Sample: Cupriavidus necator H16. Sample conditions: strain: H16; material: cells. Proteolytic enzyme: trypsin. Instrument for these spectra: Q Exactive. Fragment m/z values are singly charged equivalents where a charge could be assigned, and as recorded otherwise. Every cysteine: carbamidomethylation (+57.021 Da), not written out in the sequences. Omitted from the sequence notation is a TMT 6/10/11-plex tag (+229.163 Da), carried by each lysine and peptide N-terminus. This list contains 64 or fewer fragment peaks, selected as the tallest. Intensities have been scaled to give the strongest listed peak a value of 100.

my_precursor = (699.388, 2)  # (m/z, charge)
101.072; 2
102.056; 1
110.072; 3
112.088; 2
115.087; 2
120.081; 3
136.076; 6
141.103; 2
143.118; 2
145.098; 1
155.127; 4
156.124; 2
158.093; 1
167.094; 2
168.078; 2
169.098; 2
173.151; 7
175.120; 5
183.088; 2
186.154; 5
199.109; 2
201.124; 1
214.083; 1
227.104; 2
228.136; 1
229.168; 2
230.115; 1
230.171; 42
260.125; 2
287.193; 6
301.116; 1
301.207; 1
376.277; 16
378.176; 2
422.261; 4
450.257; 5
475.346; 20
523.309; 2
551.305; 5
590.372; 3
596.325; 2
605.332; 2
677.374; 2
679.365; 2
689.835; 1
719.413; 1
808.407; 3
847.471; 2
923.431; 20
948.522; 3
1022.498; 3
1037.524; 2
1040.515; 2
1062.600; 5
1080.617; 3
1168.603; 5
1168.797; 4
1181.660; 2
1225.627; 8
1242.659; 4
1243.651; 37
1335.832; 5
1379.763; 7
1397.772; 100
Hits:
- GYTQEDVK [0.99]
Mods: only the fixed ones; Molecular formula: C56[13C]8H102N12[15N]2O20; Bonds covered: 7 of 7; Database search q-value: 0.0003; Peptide ends: one end was not made by the enzyme
Matched peaks: imm Q at 101.072 | imm E at 102.056 | imm Y at 136.076 | intact tag at 230.171 | b1 at 287.193 | y1 at 376.277 | a2 at 422.261 | b2 at 450.257 | y2 at 475.346 | a3 at 523.309 | b3 at 551.305 | y3 at 590.372 | b4 at 679.365 | y4 at 719.413 | b5 at 808.407 | y5 at 847.471 | b6 at 923.431 | y6 at 948.522 | b7 at 1022.498 | precursor at 1397.772